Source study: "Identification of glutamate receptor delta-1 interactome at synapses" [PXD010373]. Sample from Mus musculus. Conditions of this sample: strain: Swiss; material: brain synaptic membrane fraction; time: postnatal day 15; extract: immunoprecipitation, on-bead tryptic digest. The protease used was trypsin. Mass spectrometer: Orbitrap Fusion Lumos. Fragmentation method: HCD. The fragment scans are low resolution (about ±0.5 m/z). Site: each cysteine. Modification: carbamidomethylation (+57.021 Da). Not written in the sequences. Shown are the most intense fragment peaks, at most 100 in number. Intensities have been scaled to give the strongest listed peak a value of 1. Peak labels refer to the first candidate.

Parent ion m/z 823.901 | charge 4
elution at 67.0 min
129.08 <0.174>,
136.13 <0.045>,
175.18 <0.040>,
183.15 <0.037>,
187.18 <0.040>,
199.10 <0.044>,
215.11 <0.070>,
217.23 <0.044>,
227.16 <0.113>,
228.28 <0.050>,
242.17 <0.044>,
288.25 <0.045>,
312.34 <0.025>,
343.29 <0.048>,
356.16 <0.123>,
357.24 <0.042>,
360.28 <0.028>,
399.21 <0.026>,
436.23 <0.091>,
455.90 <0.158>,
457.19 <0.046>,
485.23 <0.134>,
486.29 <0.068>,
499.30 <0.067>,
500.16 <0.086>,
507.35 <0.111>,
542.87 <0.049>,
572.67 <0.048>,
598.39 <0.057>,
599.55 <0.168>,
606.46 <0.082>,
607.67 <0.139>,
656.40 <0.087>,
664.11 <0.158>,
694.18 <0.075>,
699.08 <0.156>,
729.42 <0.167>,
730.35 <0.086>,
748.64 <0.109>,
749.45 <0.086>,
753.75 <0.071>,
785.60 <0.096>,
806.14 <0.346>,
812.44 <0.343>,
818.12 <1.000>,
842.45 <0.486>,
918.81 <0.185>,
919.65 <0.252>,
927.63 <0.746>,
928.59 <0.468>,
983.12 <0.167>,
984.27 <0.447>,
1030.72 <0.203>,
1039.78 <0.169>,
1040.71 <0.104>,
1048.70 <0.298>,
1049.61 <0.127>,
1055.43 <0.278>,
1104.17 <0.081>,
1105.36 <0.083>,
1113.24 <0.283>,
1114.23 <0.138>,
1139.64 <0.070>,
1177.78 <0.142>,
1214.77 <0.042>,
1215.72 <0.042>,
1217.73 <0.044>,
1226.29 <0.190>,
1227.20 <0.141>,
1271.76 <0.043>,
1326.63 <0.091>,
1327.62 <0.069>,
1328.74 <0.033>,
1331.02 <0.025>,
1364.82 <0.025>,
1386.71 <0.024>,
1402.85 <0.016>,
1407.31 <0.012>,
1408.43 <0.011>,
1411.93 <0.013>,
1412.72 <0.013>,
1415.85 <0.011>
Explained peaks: y1 at 175.18; y2 at 288.25; y7²⁺ at 455.90; y11²⁺ at 699.08; y12²⁺ at 748.64; y13²⁺ at 806.14; y15²⁺ at 927.63; y16³⁺ at 656.40; y17²⁺ at 1048.70; y18²⁺ at 1113.24; y19²⁺ at 1177.78; y19³⁺ at 785.60; y20²⁺ at 1226.29; y20³⁺ at 818.12; b2 at 215.11; b3 at 343.29; b6 at 729.42; b7 at 842.45; b10²⁺ at 599.55; b11 at 1326.63; b11²⁺ at 664.11; y3-H2O at 399.21; y18-H2O²⁺ at 1104.17; a2 at 187.18; y16²⁺ or y24³⁺ at 984.27; b6 M+1 at 730.35; b11 M+1 at 1327.62
Suggested sequence: LTQKEEIPEEELNEDVEEIDHAERELR
Reliability: 0.99
Mods: none | Chemical formula: C138H222N38O55 | Monoisotopic mass: 3291.5743 Da | Intensity explained: 53% | Bonds covered: 15 of 26 | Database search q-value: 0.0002 | From protein: Plasma membrane calcium-transporting ATPase 2 (Atp2b2, Q9R0K7) | Location: 1053-1079 | Organism: Mus musculus | Measured neutral mass: 3291.575 Da | Stretches of unproven order: L1-T2, K4-E6, N13-E14, E17-D20, H21-E25